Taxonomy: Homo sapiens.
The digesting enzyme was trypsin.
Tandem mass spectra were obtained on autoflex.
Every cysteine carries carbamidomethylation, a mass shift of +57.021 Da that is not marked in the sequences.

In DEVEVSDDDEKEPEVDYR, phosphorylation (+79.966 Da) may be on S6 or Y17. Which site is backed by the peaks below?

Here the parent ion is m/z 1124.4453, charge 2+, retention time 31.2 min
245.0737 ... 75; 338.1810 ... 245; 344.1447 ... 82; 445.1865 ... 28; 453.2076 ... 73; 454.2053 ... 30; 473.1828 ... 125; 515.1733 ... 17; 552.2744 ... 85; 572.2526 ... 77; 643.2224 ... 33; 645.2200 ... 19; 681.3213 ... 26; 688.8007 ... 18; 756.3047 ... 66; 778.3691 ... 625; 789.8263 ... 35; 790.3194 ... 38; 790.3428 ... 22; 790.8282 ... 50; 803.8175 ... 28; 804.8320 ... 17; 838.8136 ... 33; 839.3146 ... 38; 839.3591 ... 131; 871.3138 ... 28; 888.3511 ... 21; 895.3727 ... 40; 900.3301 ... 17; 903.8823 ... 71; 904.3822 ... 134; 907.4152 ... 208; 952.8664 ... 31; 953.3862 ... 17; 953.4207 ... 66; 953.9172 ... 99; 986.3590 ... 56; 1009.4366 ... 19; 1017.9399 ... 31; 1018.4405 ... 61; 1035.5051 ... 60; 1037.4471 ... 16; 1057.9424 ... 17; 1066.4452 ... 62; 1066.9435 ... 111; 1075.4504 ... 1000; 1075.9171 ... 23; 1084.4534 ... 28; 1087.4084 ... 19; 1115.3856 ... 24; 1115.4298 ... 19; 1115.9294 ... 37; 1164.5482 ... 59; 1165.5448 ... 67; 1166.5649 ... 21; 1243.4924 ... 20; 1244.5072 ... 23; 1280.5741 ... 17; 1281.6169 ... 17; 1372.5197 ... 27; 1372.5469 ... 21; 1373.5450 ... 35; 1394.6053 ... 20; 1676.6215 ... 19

The modification resides on S6; written in full, DEVEVS[Phospho]DDDEKEPEVDYR. S6 fits y2 at 338.1810, y6 at 778.3691 and y7 at 907.4152; the alternative, Y17, fails to.

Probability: 99%
Peak annotations:
- 1075.4504: parent-H3PO4++
- 778.3691: y6
- 338.1810: y2
- 907.4152: y7
- 904.3822: y15-H3PO4++ iso1
- 839.3591: y14-H3PO4++
- 473.1828: b4
- 953.9172: y16-H3PO4++ iso1
- 552.2744: y4
- 344.1447: b3
- 572.2526: b5
- 245.0737: b2
- 453.2076: y3
- 903.8823: y15-H3PO4++
- 1165.5448: y9 iso1
- 756.3047: b7-H3PO4
- 953.4207: y16-H3PO4++
- 1018.4405: y17-H3PO4++ iso1
- 1035.5051: y8
- 1164.5482: y9
- 986.3590: b9-H3PO4
- 839.3146: y13++ iso1
- 1115.9294: parent-NH3++
- 1373.5450: b12-H3PO4 iso1
- 789.8263: y13-H3PO4++
- 838.8136: y13++
- 1017.9399: y17-H3PO4++
- 952.8664: y15++
- 681.3213: y5
- 1115.3856: b10-H3PO4
- 888.3511: y14++
- 1372.5469: b12-H3PO4
- 1394.6053: y11
- 1243.4924: b11-H3PO4
- 1115.4298: parent-H2O++
- 1676.6215: y13
- 688.8007: y11-H2O++